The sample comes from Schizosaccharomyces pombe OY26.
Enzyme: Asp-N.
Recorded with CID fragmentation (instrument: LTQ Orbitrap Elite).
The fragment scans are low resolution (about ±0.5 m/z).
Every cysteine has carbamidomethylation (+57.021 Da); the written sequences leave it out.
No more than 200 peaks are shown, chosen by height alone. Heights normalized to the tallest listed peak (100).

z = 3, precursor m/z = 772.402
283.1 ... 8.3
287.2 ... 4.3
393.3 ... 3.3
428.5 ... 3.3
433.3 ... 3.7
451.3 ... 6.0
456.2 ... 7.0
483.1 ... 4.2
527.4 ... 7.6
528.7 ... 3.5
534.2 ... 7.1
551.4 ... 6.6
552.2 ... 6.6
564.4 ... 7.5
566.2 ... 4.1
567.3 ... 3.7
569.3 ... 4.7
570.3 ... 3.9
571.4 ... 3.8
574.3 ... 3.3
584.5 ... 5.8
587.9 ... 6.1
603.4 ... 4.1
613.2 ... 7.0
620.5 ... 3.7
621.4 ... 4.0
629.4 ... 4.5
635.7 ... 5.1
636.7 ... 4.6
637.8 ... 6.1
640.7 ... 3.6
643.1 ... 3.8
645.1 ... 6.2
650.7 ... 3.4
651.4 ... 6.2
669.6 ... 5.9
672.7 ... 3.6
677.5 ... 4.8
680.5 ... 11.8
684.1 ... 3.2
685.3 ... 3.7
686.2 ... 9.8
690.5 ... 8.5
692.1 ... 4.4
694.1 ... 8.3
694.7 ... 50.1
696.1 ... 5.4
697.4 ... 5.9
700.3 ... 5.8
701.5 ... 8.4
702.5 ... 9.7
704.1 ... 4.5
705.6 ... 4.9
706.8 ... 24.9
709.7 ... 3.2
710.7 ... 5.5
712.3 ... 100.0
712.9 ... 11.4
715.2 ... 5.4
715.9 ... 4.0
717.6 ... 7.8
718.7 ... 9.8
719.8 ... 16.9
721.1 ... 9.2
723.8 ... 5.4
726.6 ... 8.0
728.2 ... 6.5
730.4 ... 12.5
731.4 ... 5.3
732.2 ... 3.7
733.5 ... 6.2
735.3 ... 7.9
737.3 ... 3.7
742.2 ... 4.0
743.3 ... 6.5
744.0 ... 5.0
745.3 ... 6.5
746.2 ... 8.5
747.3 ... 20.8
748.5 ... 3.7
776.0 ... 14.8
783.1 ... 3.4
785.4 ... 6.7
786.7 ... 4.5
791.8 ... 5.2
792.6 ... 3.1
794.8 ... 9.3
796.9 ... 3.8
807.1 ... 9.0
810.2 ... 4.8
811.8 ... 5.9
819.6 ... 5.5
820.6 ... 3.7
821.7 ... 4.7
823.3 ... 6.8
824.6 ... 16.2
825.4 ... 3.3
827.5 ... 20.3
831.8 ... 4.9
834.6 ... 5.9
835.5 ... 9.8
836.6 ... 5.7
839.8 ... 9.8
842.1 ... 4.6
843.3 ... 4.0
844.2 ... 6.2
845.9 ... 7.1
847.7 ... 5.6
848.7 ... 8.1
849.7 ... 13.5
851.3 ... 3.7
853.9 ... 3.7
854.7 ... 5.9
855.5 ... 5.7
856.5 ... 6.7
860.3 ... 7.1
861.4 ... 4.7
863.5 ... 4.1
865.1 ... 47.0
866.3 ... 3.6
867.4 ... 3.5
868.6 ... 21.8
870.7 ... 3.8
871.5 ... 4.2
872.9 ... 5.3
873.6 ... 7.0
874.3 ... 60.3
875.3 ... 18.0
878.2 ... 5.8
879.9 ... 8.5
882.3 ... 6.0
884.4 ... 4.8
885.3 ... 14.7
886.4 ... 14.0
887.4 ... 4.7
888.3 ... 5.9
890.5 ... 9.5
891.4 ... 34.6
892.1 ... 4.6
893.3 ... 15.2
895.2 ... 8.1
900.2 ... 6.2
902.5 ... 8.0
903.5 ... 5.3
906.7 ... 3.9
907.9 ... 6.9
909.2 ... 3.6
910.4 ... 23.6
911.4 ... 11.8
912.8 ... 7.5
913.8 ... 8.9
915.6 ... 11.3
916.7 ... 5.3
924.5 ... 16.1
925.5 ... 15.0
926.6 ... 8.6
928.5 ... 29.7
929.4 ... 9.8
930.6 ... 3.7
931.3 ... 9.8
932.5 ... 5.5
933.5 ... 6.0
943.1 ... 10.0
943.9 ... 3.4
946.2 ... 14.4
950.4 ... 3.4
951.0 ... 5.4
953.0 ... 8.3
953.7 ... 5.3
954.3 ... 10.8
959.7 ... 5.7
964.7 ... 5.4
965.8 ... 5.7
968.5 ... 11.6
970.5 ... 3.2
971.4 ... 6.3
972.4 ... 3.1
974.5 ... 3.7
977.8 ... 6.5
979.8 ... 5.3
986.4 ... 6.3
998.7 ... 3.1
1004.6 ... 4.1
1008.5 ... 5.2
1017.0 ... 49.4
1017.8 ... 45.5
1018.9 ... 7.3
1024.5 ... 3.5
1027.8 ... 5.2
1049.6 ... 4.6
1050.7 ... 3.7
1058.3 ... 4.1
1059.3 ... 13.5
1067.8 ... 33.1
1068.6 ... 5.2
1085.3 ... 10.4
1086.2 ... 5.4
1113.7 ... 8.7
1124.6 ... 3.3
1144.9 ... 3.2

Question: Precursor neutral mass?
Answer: Computed: 2314.184 Da. Method: (m/z − 1.00728) × 3.

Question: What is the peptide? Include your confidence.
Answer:
- DKLVAKLSGFDNVYPVTGQTY	0.99

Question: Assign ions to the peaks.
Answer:
283.1  y2
569.3  y5
694.7  b13^2+
712.3  b20^3+
776.0  b14^2+
824.6  b15^2+
865.1  b16-H2O^2+
874.3  b16^2+
895.2  y16^2+
910.4  y8-H2O
911.4  y8-H2O M+1
924.5  b17^2+
928.5  y8
929.4  y8 M+1
953.0  b18^2+
1017.0  b19^2+
1067.8  b20^2+